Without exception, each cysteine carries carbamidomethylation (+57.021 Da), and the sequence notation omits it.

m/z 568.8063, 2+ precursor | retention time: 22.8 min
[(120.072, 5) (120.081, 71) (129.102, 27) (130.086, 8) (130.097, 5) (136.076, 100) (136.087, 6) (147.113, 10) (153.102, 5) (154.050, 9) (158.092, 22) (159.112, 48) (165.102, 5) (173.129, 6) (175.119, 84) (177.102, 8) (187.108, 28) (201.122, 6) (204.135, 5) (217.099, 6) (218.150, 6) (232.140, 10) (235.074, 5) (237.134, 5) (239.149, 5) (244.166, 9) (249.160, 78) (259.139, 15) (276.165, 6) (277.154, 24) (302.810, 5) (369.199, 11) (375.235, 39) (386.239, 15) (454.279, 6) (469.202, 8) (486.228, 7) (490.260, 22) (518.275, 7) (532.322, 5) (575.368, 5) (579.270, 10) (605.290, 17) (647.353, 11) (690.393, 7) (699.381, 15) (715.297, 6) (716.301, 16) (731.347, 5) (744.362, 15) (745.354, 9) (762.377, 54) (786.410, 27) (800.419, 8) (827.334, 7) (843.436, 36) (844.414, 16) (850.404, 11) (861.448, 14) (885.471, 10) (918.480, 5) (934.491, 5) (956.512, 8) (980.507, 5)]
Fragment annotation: [(136.076, "Imm-Y"), (158.092, "y1-NH3"), (173.129, "internal VT-CO"), (175.119, "y1"), (201.122, "internal VT"), (249.160, "a2"), (259.139, "b2-H2O"), (276.165, "y2"), (277.154, "b2"), (375.235, "y3"), (486.228, "internal VRDD"), (490.260, "y4"), (532.322, "b4"), (605.290, "y5"), (647.353, "b5"), (744.362, "b6-H2O"), (745.354, "b6-NH3"), (762.377, "b6"), (843.436, "b7-H2O"), (844.414, "b7-NH3"), (861.448, "b7"), (956.512, "y8-NH3")]
Match: YIVRDDVTR
Match confidence: confident, 99%
Formula: C49H81N15O16
Calculated mass: 1135.5986 Da
Mass error: -0.5 ppm
Protein match: Phosphoenolpyruvate carboxykinase (ATP) (pckA, B4F025)
Position in protein: 70-78
Taxon: Proteus mirabilis
Order taken from the database: Y1-I2, V3-R4

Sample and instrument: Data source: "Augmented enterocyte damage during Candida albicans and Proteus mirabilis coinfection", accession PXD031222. Organisms in this study: Candida albicans and Proteus mirabilis HI4320. Sample conditions: strain: HI4320; medium: KBM cell culture medium; treatment: none (unconditioned medium); time: 5 h. Protein digestion was performed with trypsin. MS instrument: Q Exactive HF.